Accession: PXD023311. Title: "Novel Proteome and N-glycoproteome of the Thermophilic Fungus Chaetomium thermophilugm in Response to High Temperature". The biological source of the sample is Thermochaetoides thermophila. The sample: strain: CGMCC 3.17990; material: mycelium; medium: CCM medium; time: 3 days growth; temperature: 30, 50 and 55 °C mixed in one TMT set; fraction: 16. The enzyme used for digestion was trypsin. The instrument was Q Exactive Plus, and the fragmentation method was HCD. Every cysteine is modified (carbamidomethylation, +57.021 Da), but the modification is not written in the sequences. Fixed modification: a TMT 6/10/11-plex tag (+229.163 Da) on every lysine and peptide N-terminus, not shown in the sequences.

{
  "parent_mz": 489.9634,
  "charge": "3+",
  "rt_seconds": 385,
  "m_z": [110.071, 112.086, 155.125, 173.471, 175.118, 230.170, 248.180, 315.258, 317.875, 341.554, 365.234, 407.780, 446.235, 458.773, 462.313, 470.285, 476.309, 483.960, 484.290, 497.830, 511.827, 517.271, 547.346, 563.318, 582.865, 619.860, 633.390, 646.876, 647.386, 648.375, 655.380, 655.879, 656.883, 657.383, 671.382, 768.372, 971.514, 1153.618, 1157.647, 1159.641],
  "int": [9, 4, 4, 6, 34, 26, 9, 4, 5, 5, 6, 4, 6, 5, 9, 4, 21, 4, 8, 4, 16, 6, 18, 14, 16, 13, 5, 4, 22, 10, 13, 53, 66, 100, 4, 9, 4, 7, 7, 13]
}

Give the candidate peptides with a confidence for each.
IKGGHAAAER (confidence 99%)

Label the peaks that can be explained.
175.118 -> y1+, 446.235 -> y4+, 517.271 -> y5+, 768.372 -> y8+, 563.318 -> y9++, 407.780 -> b4++, 476.309 -> b5++, 511.827 -> b6++, 547.346 -> b7++, 582.865 -> b8++, 647.386 -> b9++, 315.258 -> a1+, 483.960 -> precursor-H2O+++, 484.290 -> precursor-NH3+++, 110.071 -> immonium H, 112.086 -> immonium R-NH3, 230.170 -> whole tag

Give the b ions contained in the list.
b4, b5, b6, b7, b8 and b9.

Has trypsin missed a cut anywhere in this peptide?
1, C-terminal to K2.